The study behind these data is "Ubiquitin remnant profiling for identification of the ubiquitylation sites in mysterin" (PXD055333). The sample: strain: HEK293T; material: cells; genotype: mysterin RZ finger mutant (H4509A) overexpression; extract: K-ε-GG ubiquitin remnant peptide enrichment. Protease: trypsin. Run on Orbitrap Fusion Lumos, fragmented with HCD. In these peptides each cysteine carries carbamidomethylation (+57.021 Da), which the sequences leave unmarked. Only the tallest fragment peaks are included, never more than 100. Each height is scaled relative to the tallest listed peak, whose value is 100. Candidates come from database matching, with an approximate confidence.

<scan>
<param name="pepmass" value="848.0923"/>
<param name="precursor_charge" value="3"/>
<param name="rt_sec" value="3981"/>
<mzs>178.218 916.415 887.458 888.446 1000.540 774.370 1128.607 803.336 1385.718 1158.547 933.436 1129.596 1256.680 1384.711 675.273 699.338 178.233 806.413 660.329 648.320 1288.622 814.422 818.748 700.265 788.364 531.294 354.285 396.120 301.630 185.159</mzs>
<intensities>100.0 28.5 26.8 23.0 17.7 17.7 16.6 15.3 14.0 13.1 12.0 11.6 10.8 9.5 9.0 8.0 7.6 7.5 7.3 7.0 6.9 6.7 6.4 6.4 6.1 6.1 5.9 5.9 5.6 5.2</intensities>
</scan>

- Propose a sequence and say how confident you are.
  1) [Gln->pyro-Glu]-QRYEDQLK[GG]QQQLLNEENLR [confident, 99%]

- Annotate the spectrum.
  - 531.294: y4
- 660.329: y5
- 675.273: b5
- 699.338: b10-NH3(2+)
- 774.370: y6
- 803.336: b6
- 887.458: y7
- 916.415: b7
- 1000.540: y8
- 1128.607: y9
- 1158.547: b8
- 1256.680: y10
- 1384.711: y11
- 1385.718: y11 isotope

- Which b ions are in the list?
  b5, b6, b7 and b8.